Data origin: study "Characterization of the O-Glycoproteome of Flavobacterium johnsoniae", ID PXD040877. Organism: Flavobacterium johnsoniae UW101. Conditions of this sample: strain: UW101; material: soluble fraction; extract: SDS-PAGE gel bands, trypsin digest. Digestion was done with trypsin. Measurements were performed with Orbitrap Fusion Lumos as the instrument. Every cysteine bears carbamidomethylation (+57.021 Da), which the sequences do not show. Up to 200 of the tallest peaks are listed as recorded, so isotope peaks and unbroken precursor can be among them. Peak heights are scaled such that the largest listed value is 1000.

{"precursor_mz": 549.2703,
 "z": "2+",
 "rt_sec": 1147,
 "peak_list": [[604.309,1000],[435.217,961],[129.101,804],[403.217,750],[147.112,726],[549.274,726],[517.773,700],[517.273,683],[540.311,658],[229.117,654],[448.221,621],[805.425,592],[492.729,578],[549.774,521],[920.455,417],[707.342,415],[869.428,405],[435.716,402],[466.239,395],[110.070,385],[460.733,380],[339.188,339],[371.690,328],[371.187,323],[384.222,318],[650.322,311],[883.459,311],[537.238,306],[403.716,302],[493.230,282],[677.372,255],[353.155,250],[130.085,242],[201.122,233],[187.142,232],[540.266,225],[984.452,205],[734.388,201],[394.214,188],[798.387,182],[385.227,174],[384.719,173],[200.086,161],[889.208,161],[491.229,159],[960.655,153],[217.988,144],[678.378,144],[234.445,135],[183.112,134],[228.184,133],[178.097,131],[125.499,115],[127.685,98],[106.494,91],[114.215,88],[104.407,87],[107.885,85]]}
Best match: IDAGHGVGPM(ox)K
Confidence: 0.99
PTMs: oxidation on M10 | Calculated monoisotopic mass: 1096.5335 Da | Intensity explained: 80% | Bond coverage: 8 of 10 | From protein: succinate dehydrogenase (Fjoh_3325, A5FEM1) | Position in protein: 340-350 | Taxon: Flavobacterium johnsoniae | Precursor neutral mass: 1096.526 Da | Stretches of unproven order: G6-V7, P9-M10
Identified fragments: y6 = 604.309, y9++ = 435.217, y1-H2O = 129.101, y9-CH4SO++ = 403.217, y1 = 147.112, parent++ = 549.274, parent-CH4SO++ 13C = 517.773, parent-CH4SO++ = 517.273, y6-CH4SO = 540.311, b2 = 229.117, y4 = 448.221, y9-CH4SO = 805.425, y10++ = 492.729, parent++ 13C = 549.774, y10-CH4SO = 920.455, b8 = 707.342, y9 = 869.428, y9++ 13C = 435.716, imm H = 110.070, y10-CH4SO++ = 460.733, y7-CH4SO++ = 339.188, y7++ = 371.187, y4-CH4SO = 384.222, b7 = 650.322, y9-CH4SO++ 13C = 403.716, y10++ 13C = 493.230, y7-CH4SO = 677.372, y1-NH3 = 130.085, a2 = 201.122, parent-H2O++ = 540.266, y10 = 984.452, y8-CH4SO = 734.388, y8 = 798.387, y4-CH4SO 13C = 385.227, y7-CH4SO 13C = 678.378